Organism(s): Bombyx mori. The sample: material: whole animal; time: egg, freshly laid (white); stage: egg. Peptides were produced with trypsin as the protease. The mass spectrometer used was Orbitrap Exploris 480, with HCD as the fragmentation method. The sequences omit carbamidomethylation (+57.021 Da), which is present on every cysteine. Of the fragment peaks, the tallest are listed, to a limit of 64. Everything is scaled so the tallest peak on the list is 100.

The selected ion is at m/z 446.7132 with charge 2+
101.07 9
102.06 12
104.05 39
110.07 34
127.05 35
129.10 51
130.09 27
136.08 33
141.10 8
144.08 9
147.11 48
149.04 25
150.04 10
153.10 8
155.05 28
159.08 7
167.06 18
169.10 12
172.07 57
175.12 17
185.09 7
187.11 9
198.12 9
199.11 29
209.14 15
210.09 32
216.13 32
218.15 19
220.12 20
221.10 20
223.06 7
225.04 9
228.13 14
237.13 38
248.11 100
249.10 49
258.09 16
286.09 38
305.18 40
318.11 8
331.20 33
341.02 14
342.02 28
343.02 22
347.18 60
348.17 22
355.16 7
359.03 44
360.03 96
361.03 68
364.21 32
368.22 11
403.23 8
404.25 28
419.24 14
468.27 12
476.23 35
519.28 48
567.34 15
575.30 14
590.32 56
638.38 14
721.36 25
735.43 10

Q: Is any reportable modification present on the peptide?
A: No, nothing to report.

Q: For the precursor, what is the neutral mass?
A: Mass (neutral) 891.412 Da, computed as (m/z − 1.00728) × 2.

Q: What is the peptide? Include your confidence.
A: GNMADVSAK
Conf.: 0.99
Competing matches: -

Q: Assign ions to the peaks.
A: 104.05 is immonium M, 129.10 is y1-H2O, 130.09 is y1-NH3, 144.08 is a2, 147.11 is y1, 155.05 is b2-NH3, 172.07 is b2, 218.15 is y2, 286.09 is b3-NH3, 305.18 is y3, 318.11 is internal-MAD, 404.25 is y4, 519.28 is y5, 590.32 is y6, 721.36 is y7

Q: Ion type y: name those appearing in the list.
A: y1, y2, y3, y4, y5, y6 and y7.